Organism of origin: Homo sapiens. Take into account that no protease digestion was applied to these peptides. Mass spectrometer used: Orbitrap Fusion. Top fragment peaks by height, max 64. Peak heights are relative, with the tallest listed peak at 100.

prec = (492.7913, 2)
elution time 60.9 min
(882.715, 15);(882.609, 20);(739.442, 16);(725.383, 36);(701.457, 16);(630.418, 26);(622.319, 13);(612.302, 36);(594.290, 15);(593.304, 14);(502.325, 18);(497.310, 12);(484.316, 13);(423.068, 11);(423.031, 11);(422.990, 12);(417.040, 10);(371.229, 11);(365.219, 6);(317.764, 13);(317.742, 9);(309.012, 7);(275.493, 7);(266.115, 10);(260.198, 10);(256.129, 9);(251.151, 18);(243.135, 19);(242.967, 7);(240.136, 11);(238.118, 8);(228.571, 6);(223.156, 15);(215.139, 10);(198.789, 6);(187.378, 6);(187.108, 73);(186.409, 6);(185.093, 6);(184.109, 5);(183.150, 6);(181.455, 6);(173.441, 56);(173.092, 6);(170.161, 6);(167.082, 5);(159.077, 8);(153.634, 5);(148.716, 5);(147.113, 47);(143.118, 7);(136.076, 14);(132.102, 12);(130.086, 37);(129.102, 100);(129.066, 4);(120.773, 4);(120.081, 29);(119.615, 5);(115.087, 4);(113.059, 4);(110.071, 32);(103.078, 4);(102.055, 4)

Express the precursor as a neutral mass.
That works out to 983.568 Da: (m/z − 1.00728) × 2.

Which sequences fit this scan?
* [Gln->pyro-Glu]-QTAAKELLK (very strong)

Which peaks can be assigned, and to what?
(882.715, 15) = ?;(882.609, 20) = ?;(739.442, 16) = ?;(725.383, 36) = b7+;(701.457, 16) = y6+;(630.418, 26) = y5+;(622.319, 13) = ?;(612.302, 36) = b6+;(594.290, 15) = b6-H2O+;(593.304, 14) = ?;(502.325, 18) = y4+;(497.310, 12) = ?;(484.316, 13) = y4-H2O+;(423.068, 11) = ?;(423.031, 11) = ?;(422.990, 12) = ?;(417.040, 10) = ?;(371.229, 11) = internal-KEL;(365.219, 6) = ?;(317.764, 13) = ?;(317.742, 9) = ?;(309.012, 7) = ?;(275.493, 7) = ?;(266.115, 10) = b3-H2O+;(260.198, 10) = y2+;(256.129, 9) = a3+;(251.151, 18) = ?;(243.135, 19) = ?;(242.967, 7) = ?;(240.136, 11) = ?;(238.118, 8) = ?;(228.571, 6) = ?;(223.156, 15) = ?;(215.139, 10) = ?;(198.789, 6) = ?;(187.378, 6) = ?;(187.108, 73) = ?;(186.409, 6) = ?;(185.093, 6) = a2+;(184.109, 5) = ?;(183.150, 6) = ?;(181.455, 6) = ?;(173.441, 56) = ?;(173.092, 6) = ?;(170.161, 6) = ?;(167.082, 5) = ?;(159.077, 8) = ?;(153.634, 5) = ?;(148.716, 5) = ?;(147.113, 47) = y1+;(143.118, 7) = ?;(136.076, 14) = ?;(132.102, 12) = ?;(130.086, 37) = y1-NH3+;(129.102, 100) = y1-H2O+;(129.066, 4) = ?;(120.773, 4) = ?;(120.081, 29) = ?;(119.615, 5) = ?;(115.087, 4) = ?;(113.059, 4) = ?;(110.071, 32) = ?;(103.078, 4) = ?;(102.055, 4) = imm. E

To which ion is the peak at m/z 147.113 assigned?
Ion: y1+. m/z: 147.113. Corresponds to the last residue (K), charge 1+.